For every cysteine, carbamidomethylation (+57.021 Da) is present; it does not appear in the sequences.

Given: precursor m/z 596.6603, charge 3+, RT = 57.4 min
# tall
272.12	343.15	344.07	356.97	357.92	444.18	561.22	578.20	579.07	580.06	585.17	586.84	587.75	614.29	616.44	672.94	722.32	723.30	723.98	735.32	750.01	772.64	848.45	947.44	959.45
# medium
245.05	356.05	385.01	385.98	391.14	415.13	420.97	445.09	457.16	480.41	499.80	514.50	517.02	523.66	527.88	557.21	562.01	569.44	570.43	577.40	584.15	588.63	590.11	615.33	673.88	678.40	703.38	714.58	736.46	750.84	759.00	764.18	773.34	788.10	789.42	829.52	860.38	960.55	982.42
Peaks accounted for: 272.12 [y2] | 343.15 [y3] | 444.18 [y4] | 557.21 [y5] | 614.29 [y6] | 415.13 [y8++] | 789.42 [b7] | 860.38 [b8] | 959.45 [b9] | 480.41 [b9++] | 523.66 [b10++] | 587.75 [b11++] | 616.44 [b12++] | 672.94 [b13++] | 723.30 [b14++] | 759.00 [b15++] | 750.01 [b15-H2O++] | 445.09 [y4 isotope] | 615.33 [y6 isotope] | 960.55 [b9 isotope]
Proposed sequence: LLAAQEYAVSQGLTAPR
Posterior probability: 0.99
Lower-ranked matches: none
Mods: none
Formula: C79H130N22O25
Precursor mass error: +0.7 ppm
Bonds covered: 9 of 16
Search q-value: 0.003
Precursor neutral mass: 1786.959 Da
Stretches of unproven order: L1-Y7, P16-R17

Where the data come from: The proteins had been digested by trypsin. The fragmentation method was CID. Fragments were measured at unit resolution, so match them within 0.5 m/z.